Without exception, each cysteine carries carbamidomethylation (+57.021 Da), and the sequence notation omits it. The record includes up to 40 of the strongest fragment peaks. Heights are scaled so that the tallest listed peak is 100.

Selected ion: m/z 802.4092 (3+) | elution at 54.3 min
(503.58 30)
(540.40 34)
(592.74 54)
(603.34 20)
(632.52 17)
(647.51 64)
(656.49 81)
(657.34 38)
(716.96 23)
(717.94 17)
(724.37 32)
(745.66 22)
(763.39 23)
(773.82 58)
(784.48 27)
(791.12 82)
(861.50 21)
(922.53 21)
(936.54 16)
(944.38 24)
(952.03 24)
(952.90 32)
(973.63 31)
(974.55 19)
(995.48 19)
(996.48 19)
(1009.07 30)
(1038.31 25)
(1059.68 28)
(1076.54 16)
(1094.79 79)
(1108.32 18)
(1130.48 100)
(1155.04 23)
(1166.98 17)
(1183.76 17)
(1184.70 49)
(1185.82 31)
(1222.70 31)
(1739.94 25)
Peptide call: YSSSGTGNQLVQPLLDNQIGWK, 90%
Molecular formula: C106H165N29O35; Monoisotopic mass: 2404.2023 Da; Explained intensity: 44%; Bond coverage: 8 of 21; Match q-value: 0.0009; Protein match: Proteasome subunit beta (ACA1_057790, L8GX50); Residues: 157-178; Organism: Acanthamoeba castellanii
Peak labels:
(503.58 30) y4
(540.40 34) none
(592.74 54) y10^2+
(603.34 20) none
(632.52 17) none
(647.51 64) none
(656.49 81) y11^2+
(657.34 38) none
(716.96 23) b14^2+
(717.94 17) none
(724.37 32) none
(745.66 22) y6
(763.39 23) none
(773.82 58) b15^2+
(784.48 27) none
(791.12 82) none
(861.50 21) none
(922.53 21) none
(936.54 16) none
(944.38 24) none
(952.03 24) b18^2+
(952.90 32) none
(973.63 31) y8
(974.55 19) y8 13C
(995.48 19) b10
(996.48 19) none
(1009.07 30) none
(1038.31 25) none
(1059.68 28) none
(1076.54 16) none
(1094.79 79) b11
(1108.32 18) none
(1130.48 100) b21^2+
(1155.04 23) none
(1166.98 17) none
(1183.76 17) y10
(1184.70 49) none
(1185.82 31) none
(1222.70 31) b12
(1739.94 25) none

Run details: Biological source: Acanthamoeba castellanii. The sample: strain: ATCC 30010; material: extracellular vesicles from culture supernatant; medium: PYG medium (proteose peptone yeast extract glucose); extract: exosome-like vesicle protein, trypsin digest, desalted. Proteolysis was carried out with trypsin. Acquisition details: instrument LTQ Orbitrap, fragmentation CID. MS2 resolution: low (0.5 m/z tolerance).